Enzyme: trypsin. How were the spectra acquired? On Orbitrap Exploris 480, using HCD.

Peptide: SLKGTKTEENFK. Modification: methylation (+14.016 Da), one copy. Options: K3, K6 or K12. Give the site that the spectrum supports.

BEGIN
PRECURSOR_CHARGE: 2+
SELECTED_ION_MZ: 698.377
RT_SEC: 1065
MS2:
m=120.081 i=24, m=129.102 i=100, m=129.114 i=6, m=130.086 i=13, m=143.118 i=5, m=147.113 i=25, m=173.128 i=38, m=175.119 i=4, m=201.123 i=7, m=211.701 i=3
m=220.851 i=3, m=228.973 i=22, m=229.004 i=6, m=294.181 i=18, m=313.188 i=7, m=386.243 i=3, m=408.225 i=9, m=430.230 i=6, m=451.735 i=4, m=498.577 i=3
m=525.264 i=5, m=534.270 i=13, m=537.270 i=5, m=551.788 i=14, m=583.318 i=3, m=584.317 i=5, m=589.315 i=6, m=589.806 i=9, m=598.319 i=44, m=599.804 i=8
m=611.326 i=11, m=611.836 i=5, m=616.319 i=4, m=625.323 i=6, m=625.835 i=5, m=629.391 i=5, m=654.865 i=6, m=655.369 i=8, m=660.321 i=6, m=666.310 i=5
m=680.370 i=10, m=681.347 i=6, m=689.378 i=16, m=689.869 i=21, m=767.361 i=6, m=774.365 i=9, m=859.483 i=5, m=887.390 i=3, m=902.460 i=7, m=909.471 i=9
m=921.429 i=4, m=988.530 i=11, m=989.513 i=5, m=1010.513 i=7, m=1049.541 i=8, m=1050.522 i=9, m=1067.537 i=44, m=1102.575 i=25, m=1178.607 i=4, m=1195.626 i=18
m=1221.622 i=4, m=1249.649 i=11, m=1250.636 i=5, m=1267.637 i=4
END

K6 is the site: SLKGTK[+14.0157]TEENFK. On the basis of y9++ at 534.270, y7 at 909.471 and y9 at 1067.537, the site that fits is K6, not K3. With the modification on K6 there is a fit to y1 at 147.113, y2 at 294.181 and b10 at 1102.575; with it on K12 there is not.

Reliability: 90%
Fragment annotation: imm. F (120.081); y1-H2O (129.102); y1-NH3 (130.086); y1 (147.113); a2 (173.128); b2 (201.123); y2 (294.181); b4 (386.243); y3 (408.225); y9-H2O++ (525.264); y9++ (534.270); y4 (537.270); b10++ (551.788); y10-H2O++ (589.315); y10-NH3++ (589.806); y10++ (598.319); b11-H2O++ (616.319); b11++ (625.323); b6 (629.391); y11++ (654.865); y11++ M+1 (655.369); y5 (666.310); p-H2O++ (689.378); p-NH3++ (689.869); y6 (767.361); b8 (859.483); y7 (909.471); b9 (988.530); y8 (1010.513); y9-H2O (1049.541); y9-NH3 (1050.522); y9 (1067.537); b10 (1102.575); y10-NH3 (1178.607); y10 (1195.626); b11 (1249.649)